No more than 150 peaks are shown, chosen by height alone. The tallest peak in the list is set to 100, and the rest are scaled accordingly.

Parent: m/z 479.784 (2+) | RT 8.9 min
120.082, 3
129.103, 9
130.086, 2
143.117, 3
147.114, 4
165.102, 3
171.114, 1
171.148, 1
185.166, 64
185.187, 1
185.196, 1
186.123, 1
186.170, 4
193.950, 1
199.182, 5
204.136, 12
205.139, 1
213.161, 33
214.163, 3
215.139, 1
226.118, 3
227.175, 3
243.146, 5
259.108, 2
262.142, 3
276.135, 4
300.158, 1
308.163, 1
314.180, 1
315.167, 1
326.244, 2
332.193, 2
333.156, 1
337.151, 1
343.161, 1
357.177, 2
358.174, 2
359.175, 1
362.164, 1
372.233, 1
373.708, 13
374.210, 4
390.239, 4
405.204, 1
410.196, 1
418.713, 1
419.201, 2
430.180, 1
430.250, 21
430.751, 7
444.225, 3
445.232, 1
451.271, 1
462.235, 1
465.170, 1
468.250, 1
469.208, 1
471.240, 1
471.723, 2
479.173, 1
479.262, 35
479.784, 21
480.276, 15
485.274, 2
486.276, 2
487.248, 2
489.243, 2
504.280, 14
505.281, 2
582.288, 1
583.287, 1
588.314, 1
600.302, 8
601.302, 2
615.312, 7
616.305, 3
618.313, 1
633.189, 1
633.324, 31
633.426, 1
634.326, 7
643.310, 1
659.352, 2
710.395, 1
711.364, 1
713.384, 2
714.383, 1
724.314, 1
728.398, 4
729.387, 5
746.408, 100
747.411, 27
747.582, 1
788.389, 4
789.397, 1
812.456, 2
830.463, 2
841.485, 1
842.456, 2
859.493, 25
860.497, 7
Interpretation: VLLENKDK (almost certain)
PTMs: none | Molecular formula: C42H75N11O14 | Bonds covered: 7 of 7 | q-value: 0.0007 | Protein: Fur family transcriptional regulator, ferric uptake regulator (SAMN02745219_00622, A0A1M6CBN9) | Residues: 29-36 | Observed mass: 957.553 Da | Residues whose order the peaks leave open: none
Peak annotations: y1-H2O (129.103), y1-NH3 (130.086), y1 (147.114), a2 (185.166), int(LL-CO) (199.182), b2 (213.161), b2 iso1 (214.163), int(LL) (227.175), int(NK) (243.146), y2 (262.142), y5-H2O^2 (308.163), b3 (326.244), int(LEN) (357.177), int(NKD) (358.174), int(NKD) iso1 (359.175), y6^2 (373.708), y6^2 iso1 (374.210), y3 (390.239), y7^2 (430.250), y7^2 iso1 (430.751), precursor^2 (479.784), int(LENK) (485.274), y4 (504.280), y4 iso1 (505.281), y5-H2O (615.312), y5 (633.324), y5 iso1 (634.326), y6-H2O (728.398), y6-NH3 (729.387), y6 (746.408), y6 iso1 (747.411), b7 (812.456), y7-H2O (841.485), y7 (859.493), y7 iso1 (860.497)

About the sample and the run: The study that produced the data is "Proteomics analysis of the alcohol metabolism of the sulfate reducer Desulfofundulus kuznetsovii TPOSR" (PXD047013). Sample source (organism): Desulfofundulus sp. TPOSR. Sample conditions: strain: TPOSR (DSM 110707); genome: GCF_011393055.1; material: cells; treatment: methanol (20 mM) as electron donor; time: mid-exponential phase. The proteins underwent trypsin digestion. Which instrument and fragmentation? Orbitrap Exploris 480 and HCD.